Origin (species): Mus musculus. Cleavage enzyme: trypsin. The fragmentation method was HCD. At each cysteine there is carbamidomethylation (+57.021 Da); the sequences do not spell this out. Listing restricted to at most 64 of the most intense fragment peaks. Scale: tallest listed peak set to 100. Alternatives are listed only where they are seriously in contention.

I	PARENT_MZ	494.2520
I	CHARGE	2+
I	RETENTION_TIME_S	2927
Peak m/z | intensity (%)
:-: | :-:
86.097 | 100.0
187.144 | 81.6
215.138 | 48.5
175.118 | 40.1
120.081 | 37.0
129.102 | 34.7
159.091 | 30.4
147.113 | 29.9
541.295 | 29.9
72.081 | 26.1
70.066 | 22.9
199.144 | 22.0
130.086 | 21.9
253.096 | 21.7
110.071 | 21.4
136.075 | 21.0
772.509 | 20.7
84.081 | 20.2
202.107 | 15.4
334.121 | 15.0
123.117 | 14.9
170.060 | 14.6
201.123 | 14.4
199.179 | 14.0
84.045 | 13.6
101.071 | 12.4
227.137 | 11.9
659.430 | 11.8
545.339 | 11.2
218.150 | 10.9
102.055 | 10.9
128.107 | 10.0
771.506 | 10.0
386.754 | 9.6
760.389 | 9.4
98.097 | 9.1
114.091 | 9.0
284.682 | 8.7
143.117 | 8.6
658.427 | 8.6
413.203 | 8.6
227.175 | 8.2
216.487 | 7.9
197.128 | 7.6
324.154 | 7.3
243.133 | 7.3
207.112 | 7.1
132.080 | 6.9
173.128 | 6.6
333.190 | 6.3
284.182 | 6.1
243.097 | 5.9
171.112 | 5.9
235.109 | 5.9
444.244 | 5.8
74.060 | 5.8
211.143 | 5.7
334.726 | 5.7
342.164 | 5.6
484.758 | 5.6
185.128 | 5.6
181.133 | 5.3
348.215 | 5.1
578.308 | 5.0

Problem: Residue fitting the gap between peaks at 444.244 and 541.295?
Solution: Between the peaks lies a gap of 97.051, matching proline (P), for which the residue mass is 97.053.

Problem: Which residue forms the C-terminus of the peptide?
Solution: K, that is, lysine.

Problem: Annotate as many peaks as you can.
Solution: 147.11 y1 +K; 218.15 y2 +A; 444.24 y4 +PE; 541.30 y5 +P; 334.12 b2 +WM[+15.9949]; 129.10 y1-H2O; 130.09 y1-NH3; 201.12 y2-NH3; 324.15 internal PPE; 70.07 immonium P; 84.05 immonium E-H2O; 84.08 immonium K-NH3; 86.10 immonium L/I; 102.06 immonium E; 159.09 immonium W

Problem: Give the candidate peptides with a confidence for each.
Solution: {"WM[+15.9949]IPPEAK": "very strong, 99%"}

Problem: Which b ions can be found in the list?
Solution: b2.

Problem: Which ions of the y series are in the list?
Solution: y1, y2, y4 and y5.

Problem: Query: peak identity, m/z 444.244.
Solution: The ion observed at m/z 444.244 is y4. It represents the last 4 residues (PEAK), charge 1+.

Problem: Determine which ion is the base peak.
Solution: m/z 86.097 corresponds to immonium L/I, i.e. the immonium ion of leucine or isoleucine.